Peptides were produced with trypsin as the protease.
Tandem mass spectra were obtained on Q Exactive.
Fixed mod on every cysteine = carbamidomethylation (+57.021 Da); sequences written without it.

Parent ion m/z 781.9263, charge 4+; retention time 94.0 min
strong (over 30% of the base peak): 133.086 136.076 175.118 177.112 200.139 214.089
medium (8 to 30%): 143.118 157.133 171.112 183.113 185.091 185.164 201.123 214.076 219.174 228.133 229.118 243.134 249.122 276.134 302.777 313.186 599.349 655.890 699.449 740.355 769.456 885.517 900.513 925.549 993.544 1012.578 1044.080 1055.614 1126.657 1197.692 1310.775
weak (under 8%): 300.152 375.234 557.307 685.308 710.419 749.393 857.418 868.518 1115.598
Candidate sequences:
#1 NLPTGEGLNAATGEYVNLLAAGIADPVKVTR	good
Theoretical neutral mass: 3123.6564 Da | Precursor mass error: +6.3 ppm | Backbone bonds with an ion: 13 of 30 | Measured neutral mass: 3123.676 Da | Stretches of unproven order: N1-L2, P3-A11, G13-E14, Y15-V16, N17-L18, G22-I23, A24-D25, P26-K28, V29-T30
Explained peaks: 136.08 = immonium Y, 143.12 = internal GL-CO, 171.11 = internal GL, 175.12 = y1, 183.11 = internal VT-H2O, 200.14 = a2, 201.12 = internal VT, 228.13 = b2, 313.19 = internal LAAG, 375.23 = y3, 599.35 = y12^2, 655.89 = y13^2, 699.45 = y6, 769.46 = y15^2, 885.52 = y8, 900.51 = y17^2, 993.54 = y19^2, 1044.08 = y20^2, 1055.61 = y10, 1126.66 = y11, 1197.69 = y12, 1310.78 = y13